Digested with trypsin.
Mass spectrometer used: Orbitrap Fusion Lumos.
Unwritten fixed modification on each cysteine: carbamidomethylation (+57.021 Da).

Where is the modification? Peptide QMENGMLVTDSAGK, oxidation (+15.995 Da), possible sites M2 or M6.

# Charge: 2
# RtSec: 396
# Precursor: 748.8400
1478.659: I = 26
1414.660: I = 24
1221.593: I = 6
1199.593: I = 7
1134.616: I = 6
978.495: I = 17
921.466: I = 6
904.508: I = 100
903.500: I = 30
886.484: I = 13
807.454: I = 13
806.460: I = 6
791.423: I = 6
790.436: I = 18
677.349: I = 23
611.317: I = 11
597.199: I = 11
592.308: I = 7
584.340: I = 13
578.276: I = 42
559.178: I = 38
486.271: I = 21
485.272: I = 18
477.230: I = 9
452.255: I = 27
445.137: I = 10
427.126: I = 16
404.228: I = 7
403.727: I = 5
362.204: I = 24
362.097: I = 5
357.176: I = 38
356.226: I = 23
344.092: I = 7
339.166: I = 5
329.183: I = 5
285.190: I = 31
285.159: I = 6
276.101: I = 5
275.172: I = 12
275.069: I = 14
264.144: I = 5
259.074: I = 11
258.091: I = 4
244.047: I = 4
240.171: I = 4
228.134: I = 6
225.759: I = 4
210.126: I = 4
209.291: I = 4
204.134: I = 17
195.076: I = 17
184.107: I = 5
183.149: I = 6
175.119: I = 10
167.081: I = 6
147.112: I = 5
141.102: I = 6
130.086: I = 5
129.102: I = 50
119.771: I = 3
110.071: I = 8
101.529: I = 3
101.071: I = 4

It is M2, and not M6, that fits y9 at 921.466, y10 at 978.495 and y12 at 1221.593. The modification is on M2: QM[Oxidation]ENGMLVTDSAGK.

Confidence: high
Assignments: 147.112 = y1, 204.134 = y2, 275.172 = y3, 362.204 = y4, 477.230 = y5, 578.276 = y6, 677.349 = y7, 790.436 = y8, 921.466 = y9, 978.495 = y10, 1221.593 = y12, 276.101 = b2, 129.102 = y1-18, 130.086 = y1-17, 258.091 = b2-18, 259.074 = b2-17, 559.178 = b5-17, 101.071 = a1